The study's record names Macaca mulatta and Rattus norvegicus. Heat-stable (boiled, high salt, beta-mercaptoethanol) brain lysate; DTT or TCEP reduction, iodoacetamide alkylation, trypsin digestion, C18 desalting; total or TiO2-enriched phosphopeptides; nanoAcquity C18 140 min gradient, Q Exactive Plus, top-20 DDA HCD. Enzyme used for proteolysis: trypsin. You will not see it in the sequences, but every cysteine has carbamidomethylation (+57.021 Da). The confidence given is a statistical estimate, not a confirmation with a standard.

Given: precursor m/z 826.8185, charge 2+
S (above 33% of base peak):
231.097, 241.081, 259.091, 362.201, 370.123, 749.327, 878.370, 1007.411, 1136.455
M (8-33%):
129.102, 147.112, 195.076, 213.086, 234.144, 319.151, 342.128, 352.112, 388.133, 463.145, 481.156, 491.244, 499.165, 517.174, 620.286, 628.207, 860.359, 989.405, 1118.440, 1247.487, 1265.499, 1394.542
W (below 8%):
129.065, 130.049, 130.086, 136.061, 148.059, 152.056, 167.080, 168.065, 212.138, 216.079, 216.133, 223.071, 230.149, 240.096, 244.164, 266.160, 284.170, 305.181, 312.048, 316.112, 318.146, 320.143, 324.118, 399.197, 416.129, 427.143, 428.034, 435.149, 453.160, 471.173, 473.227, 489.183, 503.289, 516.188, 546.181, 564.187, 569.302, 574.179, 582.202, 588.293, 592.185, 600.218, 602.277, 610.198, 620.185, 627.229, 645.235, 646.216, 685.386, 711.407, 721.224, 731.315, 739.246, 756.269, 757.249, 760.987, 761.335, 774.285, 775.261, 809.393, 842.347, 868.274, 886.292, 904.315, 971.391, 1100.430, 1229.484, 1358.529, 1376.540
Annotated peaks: [(147.112, "y1"), (234.144, "y2"), (305.181, "y3"), (362.201, "y4"), (491.244, "y5"), (620.286, "y6"), (749.327, "y7"), (878.370, "y8"), (1007.411, "y9"), (1136.455, "y10"), (1265.499, "y11"), (1394.542, "y12"), (259.091, "b2"), (388.133, "b3"), (517.174, "b4"), (646.216, "b5"), (775.261, "b6"), (129.102, "y1-H2O"), (130.086, "y1-NH3"), (216.133, "y2-H2O"), (602.277, "y6-H2O"), (731.315, "y7-H2O"), (860.359, "y8-H2O"), (989.405, "y9-H2O"), (1118.440, "y10-H2O"), (1247.487, "y11-H2O"), (1376.540, "y12-H2O"), (241.081, "b2-H2O"), (370.123, "b3-H2O"), (499.165, "b4-H2O"), (628.207, "b5-H2O"), (757.249, "b6-H2O"), (886.292, "b7-H2O"), (231.097, "a2"), (489.183, "a4"), (129.065, "int GA"), (316.112, "int EEG")]
Call: EEEEEEEEEEGASK, confident
Mods: none
Elemental formula: C64H97N15O36
Intensity explained: 76%
Cleavages seen: 12 of 13
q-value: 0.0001
Protein match: Alpha-internexin (Ina, P23565)
Taxon: Rattus norvegicus
Observed mass: 1651.622 Da
Stretches of unproven order: none